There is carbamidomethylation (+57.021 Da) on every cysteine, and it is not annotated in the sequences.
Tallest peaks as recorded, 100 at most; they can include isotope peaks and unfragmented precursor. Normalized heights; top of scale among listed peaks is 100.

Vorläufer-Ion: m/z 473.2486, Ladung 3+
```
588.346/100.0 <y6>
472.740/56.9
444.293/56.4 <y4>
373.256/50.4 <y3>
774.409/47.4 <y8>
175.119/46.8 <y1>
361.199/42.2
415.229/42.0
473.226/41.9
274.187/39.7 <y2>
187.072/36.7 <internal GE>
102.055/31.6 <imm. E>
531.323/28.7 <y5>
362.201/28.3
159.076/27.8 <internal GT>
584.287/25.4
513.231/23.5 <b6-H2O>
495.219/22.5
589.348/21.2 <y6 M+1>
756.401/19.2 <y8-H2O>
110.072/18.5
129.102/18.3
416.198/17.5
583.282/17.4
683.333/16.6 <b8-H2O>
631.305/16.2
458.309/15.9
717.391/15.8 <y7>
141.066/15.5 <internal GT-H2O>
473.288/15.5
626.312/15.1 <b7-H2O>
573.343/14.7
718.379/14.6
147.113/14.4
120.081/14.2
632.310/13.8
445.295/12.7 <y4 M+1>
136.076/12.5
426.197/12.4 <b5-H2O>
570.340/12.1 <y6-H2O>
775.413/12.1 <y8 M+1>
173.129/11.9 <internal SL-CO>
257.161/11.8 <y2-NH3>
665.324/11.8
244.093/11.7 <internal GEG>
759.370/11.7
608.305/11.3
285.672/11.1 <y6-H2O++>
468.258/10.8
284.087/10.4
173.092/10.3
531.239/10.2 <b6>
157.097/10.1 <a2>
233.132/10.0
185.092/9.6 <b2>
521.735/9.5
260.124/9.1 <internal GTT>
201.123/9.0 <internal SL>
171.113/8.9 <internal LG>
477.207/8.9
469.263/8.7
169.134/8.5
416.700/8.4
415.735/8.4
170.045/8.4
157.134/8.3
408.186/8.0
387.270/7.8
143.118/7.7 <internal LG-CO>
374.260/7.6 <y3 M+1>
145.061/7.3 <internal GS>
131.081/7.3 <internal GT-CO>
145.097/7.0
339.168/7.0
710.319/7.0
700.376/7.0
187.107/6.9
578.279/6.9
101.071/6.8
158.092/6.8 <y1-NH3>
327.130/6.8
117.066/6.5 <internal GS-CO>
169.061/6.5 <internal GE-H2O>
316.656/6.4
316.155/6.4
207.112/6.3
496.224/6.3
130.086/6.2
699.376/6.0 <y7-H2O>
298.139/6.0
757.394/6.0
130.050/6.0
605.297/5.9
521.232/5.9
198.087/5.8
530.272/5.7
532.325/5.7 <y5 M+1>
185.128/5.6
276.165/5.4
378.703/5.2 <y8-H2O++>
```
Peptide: SPGTTSLGEGSAVVR
Reliability: 99%
Modifications: none | Calculated monoisotopic mass: 1416.7209 Da | Error: +2.2 ppm | Intensity explained: 52% | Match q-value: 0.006 | Neutral mass: 1416.724 Da

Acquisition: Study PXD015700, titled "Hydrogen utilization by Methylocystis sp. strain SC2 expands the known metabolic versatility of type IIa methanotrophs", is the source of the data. The sample was taken from Methylocystis hydrogenophila. The study tests whether the type IIa methanotroph Methylocystis sp. strain SC2 can use hydrogen together with methane to raise biomass and protein yield. Cultures were grown at different CH4/O2 ratios with or without added H2, and their proteomes were compared by label-free proteomics. Experimental condition: strain: SC2; material: cells. The proteins had been digested by trypsin. Source instrument: Q Exactive.